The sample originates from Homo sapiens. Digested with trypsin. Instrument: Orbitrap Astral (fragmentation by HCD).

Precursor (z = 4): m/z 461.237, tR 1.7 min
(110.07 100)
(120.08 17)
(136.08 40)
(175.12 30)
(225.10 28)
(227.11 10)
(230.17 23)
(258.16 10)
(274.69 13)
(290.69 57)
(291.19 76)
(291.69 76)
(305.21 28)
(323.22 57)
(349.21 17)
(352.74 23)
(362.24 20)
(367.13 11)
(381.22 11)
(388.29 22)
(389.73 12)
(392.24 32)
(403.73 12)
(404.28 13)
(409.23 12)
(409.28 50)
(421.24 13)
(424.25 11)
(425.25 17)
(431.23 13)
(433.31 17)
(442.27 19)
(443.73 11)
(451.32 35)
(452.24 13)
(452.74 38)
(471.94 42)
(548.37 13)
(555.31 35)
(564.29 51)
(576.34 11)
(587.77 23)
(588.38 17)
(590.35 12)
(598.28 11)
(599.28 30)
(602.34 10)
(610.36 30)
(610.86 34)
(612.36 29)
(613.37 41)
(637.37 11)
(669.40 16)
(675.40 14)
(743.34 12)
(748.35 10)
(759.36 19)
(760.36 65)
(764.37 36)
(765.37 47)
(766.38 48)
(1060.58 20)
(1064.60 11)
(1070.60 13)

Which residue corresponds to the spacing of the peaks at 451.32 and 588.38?
The residue matching the gap of 137.06 is histidine (H), residue mass 137.06.

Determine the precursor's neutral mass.
Neutral mass: 1840.919 Da; formula: (m/z − 1.00728) × 4.

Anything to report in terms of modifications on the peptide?
Yes. Reportable: a TMTpro tag on the N-terminus, carbamidomethylation on C4, carbamidomethylation on C5 and a TMTpro tag on K9.

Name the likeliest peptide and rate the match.
1. [TMTpro]-SYLC[Carbamidomethyl]C[Carbamidomethyl]EHHK[TMTpro] 0.99

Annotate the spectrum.
H immonium (110.07), Y immonium (136.08), whole tag (305.21), b1+ (392.24), y1-H2O+ (433.31), y1+ (451.32), b2+ (555.31), y6++ (587.77), y2+ (588.38)

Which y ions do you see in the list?
y1, y2 and y6.

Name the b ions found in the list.
b1 and b2.

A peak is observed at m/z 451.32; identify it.
The peak at m/z 451.32 is y1+: the last residue (K), charge 1+.